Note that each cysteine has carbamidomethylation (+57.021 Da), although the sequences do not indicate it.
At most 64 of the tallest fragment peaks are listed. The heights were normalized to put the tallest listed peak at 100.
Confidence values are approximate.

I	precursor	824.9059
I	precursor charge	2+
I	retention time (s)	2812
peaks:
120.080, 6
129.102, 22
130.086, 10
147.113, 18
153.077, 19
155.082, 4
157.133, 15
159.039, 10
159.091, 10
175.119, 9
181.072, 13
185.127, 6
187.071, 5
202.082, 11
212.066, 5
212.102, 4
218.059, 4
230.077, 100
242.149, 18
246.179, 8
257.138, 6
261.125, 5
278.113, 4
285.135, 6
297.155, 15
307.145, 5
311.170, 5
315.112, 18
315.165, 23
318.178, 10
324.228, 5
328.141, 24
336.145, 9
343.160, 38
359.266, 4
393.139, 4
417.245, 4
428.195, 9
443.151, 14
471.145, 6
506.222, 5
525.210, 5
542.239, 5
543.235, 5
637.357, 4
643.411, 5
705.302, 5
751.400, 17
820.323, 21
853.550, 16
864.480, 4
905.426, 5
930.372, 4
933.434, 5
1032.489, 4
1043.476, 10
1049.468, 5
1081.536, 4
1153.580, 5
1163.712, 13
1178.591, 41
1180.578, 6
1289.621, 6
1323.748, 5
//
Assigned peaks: 147.113 is y1 +K, 246.179 is y2 +V, 359.266 is y3 +L, 637.357 is y5 +YD, 751.400 is y6 +N, 864.480 is y7 +I, 1081.536 is y9 +GC, 1178.591 is y10 +P, 159.039 is b1 +[+43.0058]-D, 230.077 is b2 +A, 343.160 is b3 +I, 129.102 is y1-H2O, 130.086 is y1-NH3, 1289.621 is y11-NH3, 212.066 is b2-H2O, 202.082 is a2, 315.165 is a3, 155.082 is internal PG, 157.133 is internal AI-CO, 185.127 is internal AI, 218.059 is internal GC, 242.149 is internal IQ, 278.113 is internal NY, 315.112 is internal PGC, 393.139 is internal NYD, 428.195 is internal PGCI, 506.222 is internal INYD, 542.239 is internal PGCIN, 705.302 is internal PGCINY
Proposed peptides:
- [+43.0058]-DAIQPGCINYDLVK, probability 99%
Formula: C71H113N19O24S
Monoisotopic mass: 1647.7927 Da
Error: +2.8 ppm
Share of listed intensity explained: 59%
Species: Homo sapiens
Stretches of unproven order: G6-C7, Y10-D11

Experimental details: The sample originates from Homo sapiens. Recorded for this sample: material: lung tissue; clinical group: lung squamous cell carcinoma tumor; method: label-free LC-MS/MS, Q Exactive, basic reversed-phase fractionation; fraction: bRPLC fraction 01. Which fragmentation method? HCD.